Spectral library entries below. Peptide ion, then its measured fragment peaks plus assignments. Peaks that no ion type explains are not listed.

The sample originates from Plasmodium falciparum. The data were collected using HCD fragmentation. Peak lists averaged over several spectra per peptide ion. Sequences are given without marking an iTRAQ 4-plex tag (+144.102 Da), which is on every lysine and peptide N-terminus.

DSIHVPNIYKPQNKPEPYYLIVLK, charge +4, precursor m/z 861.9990
pic 110.071 / 134 imm. H
pic 136.076 / 132 imm. Y
pic 145.109 / 135 whole tag
pic 212.103 / 99 internal-PN
pic 226.118 / 41 internal-PQ
pic 233.128 / 58 internal-PY-28
pic 260.136 / 91 b1
pic 261.124 / 69 internal-PY
pic 291.215 / 574 y1
pic 320.171 / 62 internal-SIH-18
pic 329.158 / 48 b2-18
pic 338.182 / 49 internal-SIH
pic 347.168 / 124 b2
pic 370.257 / 58 internal-KP
pic 404.299 / 630 y2
pic 424.187 / 59 internal-PYY
pic 432.258 / 233 a3
pic 442.242 / 163 b3-18
pic 460.253 / 257 b3
pic 503.367 / 540 y3
pic 569.317 / 356 a4
pic 579.301 / 43 b4-18
pic 597.311 / 999 b4
pic 612.357 / 108 internal-KPQN
pic 616.452 / 364 y4
pic 650.352 / 45 internal-PYYLI
pic 668.386 / 85 a5
pic 689.730 / 55 b14^3
pic 696.380 / 480 b5
pic 728.414 / 117 b10^2
pic 729.536 / 141 y5
pic 760.447 / 241 internal-PNIYK
pic 765.094 / 119 b16^3
pic 838.454 / 76 internal-PQNKPE
pic 851.800 / 56 b18^3
pic 857.498 / 42 prec-18^4
pic 857.742 / 50 prec-17^4
pic 892.599 / 88 y6
pic 906.153 / 84 b19^3
pic 917.206 / 186 y19^3
pic 943.848 / 87 b20^3
pic 950.229 / 42 y20^3
pic 995.585 / 107 y14^2
pic 1152.715 / 39 y8
Probability: 99%